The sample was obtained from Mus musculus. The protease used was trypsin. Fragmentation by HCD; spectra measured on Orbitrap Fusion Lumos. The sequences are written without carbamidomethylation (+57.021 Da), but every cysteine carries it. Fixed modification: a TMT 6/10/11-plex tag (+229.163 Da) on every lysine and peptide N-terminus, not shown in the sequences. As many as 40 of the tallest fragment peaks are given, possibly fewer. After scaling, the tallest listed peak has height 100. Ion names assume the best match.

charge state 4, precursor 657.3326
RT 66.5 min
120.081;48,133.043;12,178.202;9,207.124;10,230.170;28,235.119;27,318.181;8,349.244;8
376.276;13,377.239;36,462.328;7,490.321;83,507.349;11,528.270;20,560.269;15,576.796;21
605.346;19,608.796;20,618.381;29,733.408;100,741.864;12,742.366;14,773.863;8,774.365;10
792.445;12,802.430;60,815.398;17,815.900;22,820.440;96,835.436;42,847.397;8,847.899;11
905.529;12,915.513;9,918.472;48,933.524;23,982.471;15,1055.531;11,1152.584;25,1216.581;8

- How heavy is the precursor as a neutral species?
  2625.301 Da, where the mass equals 4 times (m/z − 1.00728).

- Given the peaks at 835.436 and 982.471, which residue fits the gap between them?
  The residue mass of methionine (M) with oxidation is 147.035, which matches the gap of 147.035.

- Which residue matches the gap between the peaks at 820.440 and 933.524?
  Taking the difference yields 113.084, in agreement with leucine or isoleucine (L/I), residue mass 113.084.

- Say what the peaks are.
  733.41 -> b4 | 820.44 -> b5 | 490.32 -> b2 | 802.43 -> b5-H2O | 120.08 -> immonium F | 918.47 -> y6-CH4SO | 835.44 -> y5 | 377.24 -> b1 | 618.38 -> b3 | 230.17 -> intact tag | 235.12 -> PH internal | 1152.58 -> y8-CH4SO | 933.52 -> b6 | 815.90 -> y12-CH4SO²⁺ 13C | 576.80 -> y8-CH4SO²⁺ | 528.27 -> y7-CH4SO²⁺ | 608.80 -> y8²⁺ | 605.35 -> y3 | 815.40 -> y12-CH4SO²⁺ | 560.27 -> y7²⁺ | 982.47 -> y6 | 742.37 -> y11-CH4SO²⁺ 13C | 376.28 -> y1 | 792.45 -> a5 | 905.53 -> a6 | 741.86 -> y11-CH4SO²⁺ | 133.04 -> immonium C(cam) | 847.90 -> y12²⁺ 13C | 1055.53 -> y7-CH4SO | 207.12 -> PH-CO internal | 774.37 -> y11²⁺ 13C | 915.51 -> b6-H2O | 1216.58 -> y8 | 847.40 -> y12²⁺ | 773.86 -> y11²⁺ | 349.24 -> a1 | 318.18 -> IFG internal | 462.33 -> a2

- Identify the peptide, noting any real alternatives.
  FIQDSIFGLCPHM[Oxidation]TEDNK - firm